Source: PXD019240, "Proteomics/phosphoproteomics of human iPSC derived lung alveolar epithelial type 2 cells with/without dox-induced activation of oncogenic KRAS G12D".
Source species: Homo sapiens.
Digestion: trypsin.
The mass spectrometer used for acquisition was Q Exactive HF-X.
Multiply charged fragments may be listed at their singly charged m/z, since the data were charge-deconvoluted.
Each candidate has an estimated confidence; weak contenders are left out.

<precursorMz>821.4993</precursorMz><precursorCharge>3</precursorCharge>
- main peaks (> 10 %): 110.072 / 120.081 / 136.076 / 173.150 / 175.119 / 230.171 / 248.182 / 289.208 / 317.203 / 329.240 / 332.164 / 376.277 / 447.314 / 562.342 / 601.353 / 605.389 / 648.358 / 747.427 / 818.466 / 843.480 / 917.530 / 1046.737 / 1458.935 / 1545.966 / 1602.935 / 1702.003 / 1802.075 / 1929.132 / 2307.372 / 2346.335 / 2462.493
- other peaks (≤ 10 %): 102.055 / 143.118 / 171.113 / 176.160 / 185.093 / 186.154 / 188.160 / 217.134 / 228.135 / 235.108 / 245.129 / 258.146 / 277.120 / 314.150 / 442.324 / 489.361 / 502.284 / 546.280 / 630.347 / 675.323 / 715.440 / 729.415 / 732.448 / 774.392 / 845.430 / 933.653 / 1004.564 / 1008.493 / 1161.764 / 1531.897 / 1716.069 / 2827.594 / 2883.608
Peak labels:
  230.171 tag ion
  317.203 b1
  376.277 y1
  2462.493 prec
  1046.737 y5
  818.466 b6
  1458.935 y9
  120.081 Imm-F
  648.358 b4
  289.208 a1
  747.427 b5
  1545.966 y10
  917.530 b7
  332.164 PFS internal
  933.653 y4
  489.361 y2
  1716.069 y12
  1004.564 b8
  729.415 b5-H2O
  314.150 PFS-H2O internal
  1161.764 y6
  630.347 b4-H2O
  258.146 SVA internal
Candidates, best first: {"[TMT6plex]-SPFSVAVSPSLDLSK[TMT6plex]IK[TMT6plex]": "99%"}
PTMs: a TMT 6/10/11-plex tag on the N-terminus, a TMT 6/10/11-plex tag on K15 and a TMT 6/10/11-plex tag on K17; Formula: C105[13C]12H195N22[15N]3O31; Theoretical neutral mass: 2461.4764 Da; Precursor mass error: -0.2 ppm; Explained intensity: 47%; Backbone bonds with an ion: 11 of 16; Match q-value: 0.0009; Order taken from the database: P2-S4, P9-L11, S14-K15